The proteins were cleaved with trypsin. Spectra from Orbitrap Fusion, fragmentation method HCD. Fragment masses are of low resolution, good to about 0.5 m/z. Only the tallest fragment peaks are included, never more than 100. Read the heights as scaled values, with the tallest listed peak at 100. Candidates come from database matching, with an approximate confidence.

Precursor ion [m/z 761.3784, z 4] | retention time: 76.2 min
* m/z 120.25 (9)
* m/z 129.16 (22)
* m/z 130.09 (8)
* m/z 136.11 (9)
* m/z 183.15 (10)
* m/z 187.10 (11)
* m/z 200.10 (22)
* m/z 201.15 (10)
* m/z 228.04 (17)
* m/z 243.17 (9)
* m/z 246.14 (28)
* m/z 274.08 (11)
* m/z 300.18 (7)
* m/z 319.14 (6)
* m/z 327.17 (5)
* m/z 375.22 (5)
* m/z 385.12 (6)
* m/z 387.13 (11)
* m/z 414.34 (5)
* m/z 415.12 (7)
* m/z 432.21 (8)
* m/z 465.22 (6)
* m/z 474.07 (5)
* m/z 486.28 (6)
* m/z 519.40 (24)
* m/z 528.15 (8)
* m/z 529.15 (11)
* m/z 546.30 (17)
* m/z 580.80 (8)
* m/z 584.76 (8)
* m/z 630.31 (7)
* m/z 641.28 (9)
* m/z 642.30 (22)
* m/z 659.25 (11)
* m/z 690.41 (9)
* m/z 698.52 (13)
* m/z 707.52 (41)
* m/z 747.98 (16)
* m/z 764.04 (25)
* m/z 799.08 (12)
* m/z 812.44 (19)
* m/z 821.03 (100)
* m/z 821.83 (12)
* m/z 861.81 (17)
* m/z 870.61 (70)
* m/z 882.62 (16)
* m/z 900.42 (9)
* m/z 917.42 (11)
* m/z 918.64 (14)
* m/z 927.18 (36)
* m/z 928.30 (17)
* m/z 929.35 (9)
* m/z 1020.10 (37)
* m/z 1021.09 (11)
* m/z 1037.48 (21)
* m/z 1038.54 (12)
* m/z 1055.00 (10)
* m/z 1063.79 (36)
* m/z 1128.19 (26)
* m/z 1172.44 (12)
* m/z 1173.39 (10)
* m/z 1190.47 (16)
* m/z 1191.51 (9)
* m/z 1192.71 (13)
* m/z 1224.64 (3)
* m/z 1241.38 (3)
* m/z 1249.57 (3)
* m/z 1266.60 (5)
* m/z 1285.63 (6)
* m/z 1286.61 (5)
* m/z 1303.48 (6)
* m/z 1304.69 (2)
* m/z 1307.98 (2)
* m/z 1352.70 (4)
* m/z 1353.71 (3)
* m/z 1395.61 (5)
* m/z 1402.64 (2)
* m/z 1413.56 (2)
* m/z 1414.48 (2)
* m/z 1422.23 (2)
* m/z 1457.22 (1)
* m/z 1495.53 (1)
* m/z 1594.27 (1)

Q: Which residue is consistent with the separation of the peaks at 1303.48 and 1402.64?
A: The gap is 99.16, which matches valine (V), residue mass 99.07.

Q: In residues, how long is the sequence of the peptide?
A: The peptide is 27 residues long.

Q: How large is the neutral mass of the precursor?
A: Neutral mass = 4 × (m/z − 1.00728) = 3041.484 Da.

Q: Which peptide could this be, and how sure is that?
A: QVGFNLEESGELVNLFNDPQRHSADVK
How sure: 99%

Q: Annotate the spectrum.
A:
ion	m/z
y1-H2O	129.16
a2	200.10
b2	228.04
y2	246.14
y9^2 or y5	519.40
b5-H2O	528.15
b5-NH3	529.15
b5	546.30
y15^3	580.80
b6-H2O	641.28
b6-NH3	642.30
b6	659.25
y12^2	707.52
y13^2	764.04
y7	812.44
y14^2	821.03
y15^2	870.61
b8-NH3	900.42
b8	917.42
y16^2	927.18
y18^2	1020.10
y9	1037.48
y9 13C	1038.54
y19-NH3^2 or y19-H2O^2	1055.00
y19^2	1063.79
y20^2	1128.19
b11-H2O	1172.44
b11-H2O 13C	1173.39
b11	1190.47
b11 13C	1191.51
y21^2	1192.71
y11	1266.60
b12-H2O	1285.63
b12	1303.48
y12-H2O	1395.61
b13	1402.64
y12	1413.56
y12 13C	1414.48

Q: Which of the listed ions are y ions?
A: y2, y7, y9, y11, y12, y13, y14, y15, y16, y18, y19, y20 and y21.

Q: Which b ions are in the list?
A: b2, b5, b6, b8, b11, b12 and b13.

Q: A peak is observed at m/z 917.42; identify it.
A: The peak at m/z 917.42 is the ion b8, which here means the first 8 residues (QVGFNLEE), charge 1+.